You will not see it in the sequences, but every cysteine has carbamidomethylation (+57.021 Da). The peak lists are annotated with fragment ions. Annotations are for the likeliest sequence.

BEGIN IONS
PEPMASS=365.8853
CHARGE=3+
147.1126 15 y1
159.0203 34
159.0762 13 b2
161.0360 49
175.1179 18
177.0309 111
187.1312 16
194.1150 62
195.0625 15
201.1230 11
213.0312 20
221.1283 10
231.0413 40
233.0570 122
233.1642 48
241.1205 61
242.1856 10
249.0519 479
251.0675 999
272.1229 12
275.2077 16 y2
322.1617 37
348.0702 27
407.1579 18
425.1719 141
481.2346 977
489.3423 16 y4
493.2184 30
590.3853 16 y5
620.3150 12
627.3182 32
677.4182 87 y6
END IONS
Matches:
#1 GTFLSTTLKK, 90%
Formula: C50H86N12O15
Share of listed intensity explained: 5%
Backbone bonds with an ion: 6 of 9
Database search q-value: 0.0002
Taxon: Homo sapiens
Order not shown by the fragments: G1-T2, F3-L4, T7-L8

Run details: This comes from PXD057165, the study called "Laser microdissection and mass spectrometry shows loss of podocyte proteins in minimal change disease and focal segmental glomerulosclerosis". Derived from Homo sapiens. Peptides were generated by digestion with trypsin. Measured on Q Exactive.